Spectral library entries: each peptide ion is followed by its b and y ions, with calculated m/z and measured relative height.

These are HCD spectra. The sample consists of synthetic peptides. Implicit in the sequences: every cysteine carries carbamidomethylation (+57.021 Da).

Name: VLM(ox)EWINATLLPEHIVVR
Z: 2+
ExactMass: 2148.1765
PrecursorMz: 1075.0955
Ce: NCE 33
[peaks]
175.119:74 <y1>
213.160:26 <b2>
849.494:100 <y7>
962.578:43 <y8>
1075.662:37 <y9>
1176.710:45 <y10>
1361.790:36 <y12>

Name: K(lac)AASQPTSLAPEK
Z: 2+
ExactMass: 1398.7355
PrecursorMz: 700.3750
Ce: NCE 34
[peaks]
147.113:9 <y1>
272.160:57 <b2>
276.155:7 <y2>
343.198:84 <b3>
373.208:92 <y3>
378.698:1 <b7++>
421.735:2 <y8++>
430.230:10 <b4>
444.245:39 <y4>
557.329:7 <y5>
558.288:10 <b5>
644.361:10 <y6>
745.409:5 <y7>
756.389:7 <b7>
842.462:100 <y8>
956.505:1 <b9>
970.520:7 <y9>
1027.542:1 <b10>
1057.552:33 <y10>
1128.589:53 <y11>
1199.627:17 <y12>

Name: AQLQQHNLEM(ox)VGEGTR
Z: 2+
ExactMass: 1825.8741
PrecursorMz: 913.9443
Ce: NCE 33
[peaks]
175.119:48 <y1>
200.103:100 <b2>
313.187:51 <b3>
333.188:39 <y3>
441.246:14 <b4>
519.252:33 <y5>
618.321:17 <y6>
706.363:18 <b6>
765.356:25 <y7>
814.396:11 <y14++>
820.406:17 <b7>
878.426:14 <y15++>
933.490:15 <b8>
1007.483:18 <y9>
1062.533:16 <b9>
1121.526:30 <y10>
1258.584:44 <y11>
1386.643:24 <y12>

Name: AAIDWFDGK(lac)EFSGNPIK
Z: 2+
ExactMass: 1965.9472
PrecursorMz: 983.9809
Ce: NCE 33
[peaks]
143.081:27 <b2>
147.113:17 <y1>
256.166:17 <b3>
260.197:6 <y2>
357.250:66 <y3>
371.193:44 <b4>
471.293:14 <y4>
528.314:31 <y5>
557.272:19 <b5>
603.277:1 <b10++>
615.346:45 <y6>
704.340:6 <b6>
705.849:1 <y12++>
762.414:44 <y7>
819.367:3 <b7>
856.402:1 <y14++>
876.389:1 <b8>
891.457:51 <y8>
1076.505:3 <b9>
1091.573:16 <y9>
1148.595:79 <y10>
1205.547:1 <b10>
1263.622:100 <y11>
1410.690:83 <y12>
1596.769:19 <y13>
1711.796:14 <y14>
1824.880:1 <y15>

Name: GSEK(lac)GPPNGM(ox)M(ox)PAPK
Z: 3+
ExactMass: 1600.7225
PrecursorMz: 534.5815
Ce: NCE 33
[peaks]
145.061:25 <b2>
147.113:100 <y1>
206.631:10 <y4++>
244.166:8 <y2>
266.124:4 <b5++>
315.203:67 <y3>
412.255:4 <y4>
474.219:6 <b4>
531.241:6 <b5>
896.411:51 <b9>

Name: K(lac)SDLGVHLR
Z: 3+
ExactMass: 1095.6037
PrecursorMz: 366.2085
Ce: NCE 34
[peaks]
175.119:53 <y1>
213.135:29 <y3++>
262.669:4 <y4++>
288.155:4 <b2>
288.203:38 <y2>
291.180:16 <y5++>
347.722:6 <y6++>
403.182:14 <b3>
425.262:61 <y3>
524.330:17 <y4>
581.352:100 <y5>
694.436:23 <y6>
809.463:5 <y7>

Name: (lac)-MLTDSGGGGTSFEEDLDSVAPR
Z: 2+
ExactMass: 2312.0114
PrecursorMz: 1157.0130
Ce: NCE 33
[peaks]
175.119:47 <y1>
272.172:100 <y2>
343.209:99 <y3>
529.309:72 <y5>
644.336:22 <y6>
757.420:40 <y7>
872.447:23 <y8>
1001.490:33 <y9>
1130.532:47 <y10>
1277.601:30 <y11>
1364.633:35 <y12>
1636.745:29 <y16>
1693.766:18 <y17>
1780.798:22 <y18>

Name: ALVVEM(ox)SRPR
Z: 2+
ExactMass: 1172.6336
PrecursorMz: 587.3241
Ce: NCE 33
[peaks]
175.119:33 <y1>
185.128:100 <b2>
272.172:47 <y2>
284.197:81 <b3>
331.674:20 <y5++>
383.265:16 <b4>
396.195:3 <y6++>
428.273:7 <y3>
445.729:12 <y7++>
495.263:26 <y8++>
512.308:22 <b5>
515.305:14 <y4>
551.805:4 <y9++>
662.340:7 <y5>
791.383:14 <y6>
890.451:21 <y7>
902.476:13 <b8>
989.520:10 <y8>
999.529:3 <b9>

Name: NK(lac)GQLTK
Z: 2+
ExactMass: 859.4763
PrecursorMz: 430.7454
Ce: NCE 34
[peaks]
147.113:60 <y1>
248.160:1 <y2>
273.666:2 <y5++>
307.169:1 <b5++>
315.166:7 <b2>
361.245:1 <y3>
373.724:3 <y6++>
489.303:3 <y4>
546.325:100 <y5>
613.330:1 <b5>
746.441:61 <y6>

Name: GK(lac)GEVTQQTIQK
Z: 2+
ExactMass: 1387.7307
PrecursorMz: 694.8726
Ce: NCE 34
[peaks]
147.113:100 <y1>
258.145:85 <b2>
275.171:21 <y2>
315.166:39 <b3>
373.214:11 <y6++>
388.255:12 <y3>
444.209:11 <b4>
489.303:19 <y4>
745.420:13 <y6>
846.468:51 <y7>
945.536:27 <y8>
1074.579:10 <y9>
1131.600:85 <y10>

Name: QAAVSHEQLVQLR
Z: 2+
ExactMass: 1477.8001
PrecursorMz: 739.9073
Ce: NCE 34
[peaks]
175.119:74 <y1>
200.103:6 <b2>
271.140:7 <b3>
288.203:18 <y2>
370.208:5 <b4>
416.262:22 <y3>
604.841:100 <y10++>
1191.612:10 <b11>
1208.675:47 <y10>